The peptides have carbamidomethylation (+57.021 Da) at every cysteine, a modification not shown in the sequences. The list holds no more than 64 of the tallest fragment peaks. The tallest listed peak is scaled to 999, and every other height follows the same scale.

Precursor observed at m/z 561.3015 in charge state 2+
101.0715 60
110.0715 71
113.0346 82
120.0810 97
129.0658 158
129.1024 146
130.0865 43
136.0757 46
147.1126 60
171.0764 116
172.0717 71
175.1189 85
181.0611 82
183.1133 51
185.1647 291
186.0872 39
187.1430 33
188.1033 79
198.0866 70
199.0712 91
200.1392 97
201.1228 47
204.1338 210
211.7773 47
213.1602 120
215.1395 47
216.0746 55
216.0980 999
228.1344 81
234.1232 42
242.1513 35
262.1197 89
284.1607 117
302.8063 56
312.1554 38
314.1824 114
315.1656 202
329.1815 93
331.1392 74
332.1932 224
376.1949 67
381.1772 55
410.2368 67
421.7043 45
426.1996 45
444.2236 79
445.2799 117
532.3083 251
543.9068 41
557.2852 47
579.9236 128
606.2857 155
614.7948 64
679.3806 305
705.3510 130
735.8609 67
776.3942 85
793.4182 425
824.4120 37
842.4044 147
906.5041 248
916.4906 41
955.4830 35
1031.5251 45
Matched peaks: 147.1126: y1 | 204.1338: y2 | 332.1932: y3 | 445.2799: y4 | 532.3083: y5 | 679.3806: y6 | 793.4182: y7 | 906.5041: y8 | 216.0980: b2 | 329.1815: b3 | 129.1024: y1-H2O | 130.0865: y1-NH3 | 314.1824: y3-H2O | 315.1656: y3-NH3 | 776.3942: y7-NH3 | 198.0866: b2-H2O | 199.0712: b2-NH3 | 312.1554: b3-NH3 | 426.1996: b4-NH3 | 188.1033: a2 | 183.1133: SL-H2O internal | 186.0872: QG internal | 200.1392: NI-CO internal | 201.1228: SL internal | 228.1344: NI internal | 234.1232: NF-CO internal | 242.1513: LQ internal | 262.1197: NF internal | 101.0715: Imm-Q | 120.0810: Imm-F
Best match: TNINFSLQGK
Conf.: 99%
Chemical formula: C49H80N14O16
Error: +0.7 ppm
Bond coverage: 8 of 9
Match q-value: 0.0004
Precursor neutral mass: 1120.588 Da
Residues the ladder does not order: T1-N2

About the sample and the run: Organisms in this study: Mus musculus and Rattus norvegicus. The proteins underwent trypsin digestion.